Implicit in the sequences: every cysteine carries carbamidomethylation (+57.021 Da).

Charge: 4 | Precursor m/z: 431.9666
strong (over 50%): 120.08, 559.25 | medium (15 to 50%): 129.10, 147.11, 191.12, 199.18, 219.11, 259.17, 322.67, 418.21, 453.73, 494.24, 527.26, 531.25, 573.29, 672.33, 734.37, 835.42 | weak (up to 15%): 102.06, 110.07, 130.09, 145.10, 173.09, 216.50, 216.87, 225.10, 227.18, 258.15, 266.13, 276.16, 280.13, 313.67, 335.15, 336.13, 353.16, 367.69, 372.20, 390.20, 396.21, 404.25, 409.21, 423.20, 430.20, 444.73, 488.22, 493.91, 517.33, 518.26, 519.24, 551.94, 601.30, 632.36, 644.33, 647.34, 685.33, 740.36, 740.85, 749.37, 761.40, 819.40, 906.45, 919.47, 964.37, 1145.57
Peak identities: {"y1 +K": 147.11, "y2 +E": 276.16, "y3 +N": 390.20, "y4 +E": 519.24, "y5 +K": 647.34, "y6 +S": 734.37, "y6²⁺": 367.69, "y7 +T": 835.42, "y7²⁺": 418.21, "y8 +A": 906.45, "y8²⁺": 453.73, "y9²⁺ +F": 527.26, "y14³⁺": 551.94, "b4": 430.20, "b5 +E": 559.25, "b5²⁺": 280.13, "b6 +I": 672.33, "b7 +F": 819.40, "y1-H2O": 129.10, "y1-NH3": 130.09, "y2-H2O": 258.15, "y7-H2O²⁺": 409.21, "y8-H2O²⁺": 444.73, "y9-H2O²⁺": 518.26, "b10-NH3²⁺": 531.25, "a6": 644.33, "internal AT-CO": 145.10, "internal AT": 173.09, "internal FA-CO": 191.12, "internal FA": 219.11, "immonium E": 102.06, "immonium F": 120.08}
Suggested sequence: ASRDEIFATSKENEK - almost certain, 99%
Share of listed intensity explained: 63%; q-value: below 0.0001; Source protein: Myosin-11 (Myh11, O08638); Location: 1666-1680; Protein's organism: Mus musculus; Observed mass: 1723.837 Da

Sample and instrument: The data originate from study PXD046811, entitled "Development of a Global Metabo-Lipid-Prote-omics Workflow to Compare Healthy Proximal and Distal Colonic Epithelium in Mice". Origin (species): Mus musculus. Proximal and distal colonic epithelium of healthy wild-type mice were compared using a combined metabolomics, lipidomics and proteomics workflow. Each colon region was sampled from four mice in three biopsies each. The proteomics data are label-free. Experimental condition: genotype: wild type; health: healthy. The protein sample was treated with trypsin for digestion. Instrument used: Q Exactive HF-X. Fragmentation used: HCD.